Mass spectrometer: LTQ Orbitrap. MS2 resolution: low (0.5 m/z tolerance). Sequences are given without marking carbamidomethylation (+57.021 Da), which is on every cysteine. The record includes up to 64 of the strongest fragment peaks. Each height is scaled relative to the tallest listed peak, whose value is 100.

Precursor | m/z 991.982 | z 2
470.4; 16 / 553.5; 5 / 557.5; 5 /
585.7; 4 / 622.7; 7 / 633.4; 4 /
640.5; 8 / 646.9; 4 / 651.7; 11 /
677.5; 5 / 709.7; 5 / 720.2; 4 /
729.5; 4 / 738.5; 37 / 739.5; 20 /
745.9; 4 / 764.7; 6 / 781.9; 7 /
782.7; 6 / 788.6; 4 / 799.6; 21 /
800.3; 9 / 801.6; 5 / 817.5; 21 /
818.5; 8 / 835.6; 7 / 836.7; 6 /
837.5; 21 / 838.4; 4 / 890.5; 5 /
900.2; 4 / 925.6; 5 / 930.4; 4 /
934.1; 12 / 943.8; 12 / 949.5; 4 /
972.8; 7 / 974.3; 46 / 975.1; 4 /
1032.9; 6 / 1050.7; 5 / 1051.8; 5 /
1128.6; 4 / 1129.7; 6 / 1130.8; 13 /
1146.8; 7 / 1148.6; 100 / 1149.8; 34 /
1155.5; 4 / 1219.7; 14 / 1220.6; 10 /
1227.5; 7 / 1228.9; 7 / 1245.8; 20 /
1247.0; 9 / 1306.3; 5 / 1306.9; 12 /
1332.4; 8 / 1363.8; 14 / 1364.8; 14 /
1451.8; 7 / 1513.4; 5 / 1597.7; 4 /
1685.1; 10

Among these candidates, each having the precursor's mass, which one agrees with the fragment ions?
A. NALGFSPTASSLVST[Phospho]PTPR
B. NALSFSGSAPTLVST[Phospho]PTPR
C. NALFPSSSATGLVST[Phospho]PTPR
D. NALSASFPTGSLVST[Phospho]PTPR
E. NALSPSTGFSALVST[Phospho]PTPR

It is B, NALSFSGSAPTLVST[Phospho]PTPR.

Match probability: 0.85
Close rivals: NALSFSGSAPTLVSTPT[Phospho]PR (prob. 0.10)
Peak annotations (first sequence): y10 = 1148.6; y6 = 738.5; y10+i = 1149.8; y7 = 837.5; y15²⁺ = 799.6; b9-H2O = 817.5; b13 = 1245.8; y4 = 470.4; y13+i = 1364.8; y11 = 1219.7; y13 = 1363.8; y12 = 1306.9; y11+i = 1220.6; b13+i = 1247.0; y6-H3PO4 = 640.5; b12 = 1146.8; b9 = 835.6; b12-NH3 = 1129.7; y5-H3PO4 = 553.5; y9 = 1051.8; y10-H3PO4 = 1050.7; b7 = 677.5; y7+i = 838.4